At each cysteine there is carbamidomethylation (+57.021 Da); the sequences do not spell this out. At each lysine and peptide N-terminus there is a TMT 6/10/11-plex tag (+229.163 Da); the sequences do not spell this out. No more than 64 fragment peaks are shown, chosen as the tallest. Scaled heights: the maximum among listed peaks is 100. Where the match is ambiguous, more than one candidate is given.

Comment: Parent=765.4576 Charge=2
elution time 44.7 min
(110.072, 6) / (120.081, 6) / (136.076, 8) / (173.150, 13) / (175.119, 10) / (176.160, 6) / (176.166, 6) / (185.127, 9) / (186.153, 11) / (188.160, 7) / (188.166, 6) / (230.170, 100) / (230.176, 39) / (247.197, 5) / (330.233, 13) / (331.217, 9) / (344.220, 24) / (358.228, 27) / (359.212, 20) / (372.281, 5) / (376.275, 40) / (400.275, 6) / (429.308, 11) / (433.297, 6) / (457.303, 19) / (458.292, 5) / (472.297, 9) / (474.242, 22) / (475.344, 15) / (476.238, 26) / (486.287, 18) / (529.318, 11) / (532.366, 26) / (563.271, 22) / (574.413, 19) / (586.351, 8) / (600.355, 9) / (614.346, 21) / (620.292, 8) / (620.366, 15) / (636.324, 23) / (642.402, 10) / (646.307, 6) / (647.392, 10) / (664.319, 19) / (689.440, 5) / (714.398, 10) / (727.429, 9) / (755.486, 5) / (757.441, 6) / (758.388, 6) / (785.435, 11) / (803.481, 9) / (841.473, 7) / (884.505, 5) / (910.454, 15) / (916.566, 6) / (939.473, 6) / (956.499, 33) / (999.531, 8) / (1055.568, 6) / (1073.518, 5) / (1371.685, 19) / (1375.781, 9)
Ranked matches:
1. QQQLNDVVK - almost certain
Molecular formula: C61[13C]8H118N16[15N]2O20; Intensity explained: 39%; Backbone bonds with an ion: 8 of 8; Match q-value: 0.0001; Observed mass: 1528.901 Da; Residues the ladder does not order: none
What each peak is:
(110.072, 6) "?" / (120.081, 6) "?" / (136.076, 8) "?" / (173.150, 13) "?" / (175.119, 10) "?" / (176.160, 6) "?" / (176.166, 6) "?" / (185.127, 9) "?" / (186.153, 11) "?" / (188.160, 7) "?" / (188.166, 6) "?" / (230.170, 100) "whole tag" / (230.176, 39) "?" / (247.197, 5) "?" / (330.233, 13) "a1" / (331.217, 9) "?" / (344.220, 24) "?" / (358.228, 27) "b1" / (359.212, 20) "?" / (372.281, 5) "?" / (376.275, 40) "y1" / (400.275, 6) "?" / (429.308, 11) "?" / (433.297, 6) "?" / (457.303, 19) "?" / (458.292, 5) "a2" / (472.297, 9) "?" / (474.242, 22) "?" / (475.344, 15) "y2" / (476.238, 26) "?" / (486.287, 18) "b2" / (529.318, 11) "?" / (532.366, 26) "?" / (563.271, 22) "?" / (574.413, 19) "y3" / (586.351, 8) "a3" / (600.355, 9) "?" / (614.346, 21) "b3" / (620.292, 8) "?" / (620.366, 15) "?" / (636.324, 23) "?" / (642.402, 10) "?" / (646.307, 6) "?" / (647.392, 10) "?" / (664.319, 19) "?" / (689.440, 5) "y4" / (714.398, 10) "?" / (727.429, 9) "b4" / (755.486, 5) "?" / (757.441, 6) "?" / (758.388, 6) "?" / (785.435, 11) "?" / (803.481, 9) "y5" / (841.473, 7) "b5" / (884.505, 5) "?" / (910.454, 15) "?" / (916.566, 6) "y6" / (939.473, 6) "b6-NH3" / (956.499, 33) "b6" / (999.531, 8) "?" / (1055.568, 6) "b7" / (1073.518, 5) "?" / (1371.685, 19) "?" / (1375.781, 9) "?"

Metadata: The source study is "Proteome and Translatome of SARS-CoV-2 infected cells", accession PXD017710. Organism of origin: Homo sapiens. Conditions of this sample: run type: fraction series; material: cells; fraction: 3. Protease: trypsin. Instrument = Q Exactive HF; fragmentation = HCD.